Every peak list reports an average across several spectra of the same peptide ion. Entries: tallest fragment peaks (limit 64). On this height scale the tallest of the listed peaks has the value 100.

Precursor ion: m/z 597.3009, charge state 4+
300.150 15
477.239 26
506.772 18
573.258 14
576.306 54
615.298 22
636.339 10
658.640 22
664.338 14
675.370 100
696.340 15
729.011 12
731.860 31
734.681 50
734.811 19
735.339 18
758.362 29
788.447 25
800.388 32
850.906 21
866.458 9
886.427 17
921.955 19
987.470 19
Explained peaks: b(3) = 300.150, y(5) = 477.239, y(10)++ = 506.772, y(6) = 576.306, b(6) = 615.298, y(19)+++ = 658.640, y(7) = 675.370, y(20)+++ = 696.340, y(14)++ = 731.860, y(21)+++ = 734.681, y(22)+++ = 758.362, y(8) = 788.447, y(15)++ = 800.388, y(16)++ = 850.906, y(17)++ = 886.427, y(18)++ = 921.955, y(19)++ = 987.470
Suggested sequence: LADLMAATHDFSTSHIVVAGSSR
Estimated probability: 99%
Chemical formula: C102H164N30O34S | Calculated mass: 2385.1747 Da | Intensity explained: 84% | Backbone bonds with an ion: 14 of 22 | Order taken from the database: D10-T13, S14-H15, A19-R23

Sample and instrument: Species: Zea mays. Fragmentation used: CID.